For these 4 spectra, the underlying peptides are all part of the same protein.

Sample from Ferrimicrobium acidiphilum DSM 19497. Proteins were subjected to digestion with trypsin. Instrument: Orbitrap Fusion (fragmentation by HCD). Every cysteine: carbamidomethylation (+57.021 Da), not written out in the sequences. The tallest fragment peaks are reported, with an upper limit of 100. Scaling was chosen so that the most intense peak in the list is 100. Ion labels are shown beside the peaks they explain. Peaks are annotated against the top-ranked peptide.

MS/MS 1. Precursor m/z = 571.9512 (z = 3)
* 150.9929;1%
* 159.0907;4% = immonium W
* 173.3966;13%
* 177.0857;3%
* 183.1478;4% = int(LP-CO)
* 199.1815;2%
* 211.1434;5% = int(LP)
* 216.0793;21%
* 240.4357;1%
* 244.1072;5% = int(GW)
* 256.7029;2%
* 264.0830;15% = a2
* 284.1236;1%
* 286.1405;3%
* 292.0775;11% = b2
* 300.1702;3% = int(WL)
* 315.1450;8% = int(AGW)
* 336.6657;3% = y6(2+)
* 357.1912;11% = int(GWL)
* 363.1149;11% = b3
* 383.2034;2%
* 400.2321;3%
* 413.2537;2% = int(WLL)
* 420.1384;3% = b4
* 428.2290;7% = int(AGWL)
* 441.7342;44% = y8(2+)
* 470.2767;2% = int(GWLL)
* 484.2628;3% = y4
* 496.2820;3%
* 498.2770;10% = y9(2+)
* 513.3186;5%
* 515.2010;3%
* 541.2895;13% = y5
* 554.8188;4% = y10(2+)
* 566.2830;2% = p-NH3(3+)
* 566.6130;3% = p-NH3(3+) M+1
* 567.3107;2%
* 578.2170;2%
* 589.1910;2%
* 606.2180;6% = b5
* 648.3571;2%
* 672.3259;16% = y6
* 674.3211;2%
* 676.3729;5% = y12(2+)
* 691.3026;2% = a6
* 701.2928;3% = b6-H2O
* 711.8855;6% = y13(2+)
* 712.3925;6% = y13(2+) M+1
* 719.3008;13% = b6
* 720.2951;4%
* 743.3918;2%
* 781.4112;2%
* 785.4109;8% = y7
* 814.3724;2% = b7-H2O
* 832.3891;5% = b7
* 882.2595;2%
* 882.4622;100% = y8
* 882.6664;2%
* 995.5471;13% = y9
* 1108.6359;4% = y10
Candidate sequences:
* CMAGWLLPLMGHATR (0.99)

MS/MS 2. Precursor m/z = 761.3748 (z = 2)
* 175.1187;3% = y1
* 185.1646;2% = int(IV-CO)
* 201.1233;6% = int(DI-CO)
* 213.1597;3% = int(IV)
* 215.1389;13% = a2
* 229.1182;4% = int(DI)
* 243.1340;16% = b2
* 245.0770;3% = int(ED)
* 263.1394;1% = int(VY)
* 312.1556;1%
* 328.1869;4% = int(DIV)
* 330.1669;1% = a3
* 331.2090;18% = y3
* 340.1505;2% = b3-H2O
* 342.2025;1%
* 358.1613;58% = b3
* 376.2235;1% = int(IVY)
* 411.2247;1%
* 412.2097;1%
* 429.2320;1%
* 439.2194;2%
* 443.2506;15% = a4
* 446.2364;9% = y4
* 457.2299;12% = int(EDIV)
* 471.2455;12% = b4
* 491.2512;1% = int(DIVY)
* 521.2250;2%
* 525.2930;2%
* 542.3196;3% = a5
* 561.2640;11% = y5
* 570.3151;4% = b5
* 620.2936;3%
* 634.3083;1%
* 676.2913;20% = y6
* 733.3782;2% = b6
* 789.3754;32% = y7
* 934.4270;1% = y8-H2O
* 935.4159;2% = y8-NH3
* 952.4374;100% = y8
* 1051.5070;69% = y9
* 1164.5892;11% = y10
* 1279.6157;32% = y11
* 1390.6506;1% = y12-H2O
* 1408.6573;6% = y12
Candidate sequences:
* IEDIVYLDDDGVR (0.99)

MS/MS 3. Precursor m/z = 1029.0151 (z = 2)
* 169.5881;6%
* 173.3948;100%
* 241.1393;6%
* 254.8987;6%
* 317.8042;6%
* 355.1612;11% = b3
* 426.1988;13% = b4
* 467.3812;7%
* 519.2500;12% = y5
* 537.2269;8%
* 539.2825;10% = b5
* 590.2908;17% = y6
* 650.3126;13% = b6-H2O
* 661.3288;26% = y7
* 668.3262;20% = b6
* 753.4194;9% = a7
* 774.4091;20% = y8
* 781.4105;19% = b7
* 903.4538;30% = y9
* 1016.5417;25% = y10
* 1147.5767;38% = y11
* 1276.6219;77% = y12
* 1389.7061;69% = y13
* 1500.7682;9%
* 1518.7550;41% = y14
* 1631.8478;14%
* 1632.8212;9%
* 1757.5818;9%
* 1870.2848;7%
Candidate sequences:
* (-17.03)-QKDALEIEMLELAASAADR (0.99)

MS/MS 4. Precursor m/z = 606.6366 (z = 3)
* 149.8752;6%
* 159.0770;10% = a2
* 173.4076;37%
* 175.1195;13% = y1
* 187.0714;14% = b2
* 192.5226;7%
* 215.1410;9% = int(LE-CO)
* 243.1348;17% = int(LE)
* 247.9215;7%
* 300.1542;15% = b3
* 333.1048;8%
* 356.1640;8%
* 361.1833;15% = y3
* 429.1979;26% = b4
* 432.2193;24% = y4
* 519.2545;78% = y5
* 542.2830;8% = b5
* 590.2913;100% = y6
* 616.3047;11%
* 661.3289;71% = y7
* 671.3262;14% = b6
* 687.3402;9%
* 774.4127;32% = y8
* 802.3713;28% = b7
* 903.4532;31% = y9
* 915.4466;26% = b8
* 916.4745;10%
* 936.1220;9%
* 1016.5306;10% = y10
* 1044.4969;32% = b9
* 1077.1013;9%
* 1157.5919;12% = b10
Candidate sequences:
* DALEIEMLELAASAADR (0.99)

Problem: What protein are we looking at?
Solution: Putative peptidase (FEAC_01050, A0A0D8FXW7).

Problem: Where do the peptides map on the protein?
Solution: CMAGWLLPLMGHATR (112-126), QKDALEIEMLELAASAADR (142-160), DALEIEMLELAASAADR (144-160), IEDIVYLDDDGVR (350-362).

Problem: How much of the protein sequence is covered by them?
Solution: The peptides cover 47 of the 374 residues, i.e. 13%.